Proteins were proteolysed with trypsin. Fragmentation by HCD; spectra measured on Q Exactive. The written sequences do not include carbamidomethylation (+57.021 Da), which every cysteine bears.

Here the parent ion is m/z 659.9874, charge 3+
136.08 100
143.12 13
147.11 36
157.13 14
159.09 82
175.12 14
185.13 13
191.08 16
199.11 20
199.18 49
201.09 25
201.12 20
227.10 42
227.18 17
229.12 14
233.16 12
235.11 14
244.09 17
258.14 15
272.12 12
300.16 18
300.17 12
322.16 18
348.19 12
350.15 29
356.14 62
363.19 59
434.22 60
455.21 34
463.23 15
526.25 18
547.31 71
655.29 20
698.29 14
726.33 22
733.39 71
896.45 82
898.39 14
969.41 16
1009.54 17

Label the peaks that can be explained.
y1 +K at 147.11, y3 +SE at 363.19, y4 +A at 434.22, y5 +L at 547.31, y6 +W at 733.39, y7 +Y at 896.45, y8 +I at 1009.54, b3 +GGE at 244.09, b7 at 698.29, b9 +AE at 898.39, b10 +A at 969.41, y2-H2O at 258.14, internal AI-CO at 157.13, internal AI at 185.13, internal EP-CO at 199.11, internal AE at 201.09, internal EV-CO at 201.12, internal EP at 227.10, internal EV at 229.12, internal AEA at 272.12, internal EVA at 300.16, internal WL at 300.17, internal YW-CO at 322.16, internal AIY at 348.19, internal YW at 350.15, internal EPE at 356.14, internal PEEV at 455.21, internal IYW at 463.23, internal PEEVA at 526.25, internal PEEVAE at 655.29, immonium Y at 136.08, immonium W at 159.09

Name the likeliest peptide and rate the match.
#1 GGEPEEVAEAIYWLASEK, confident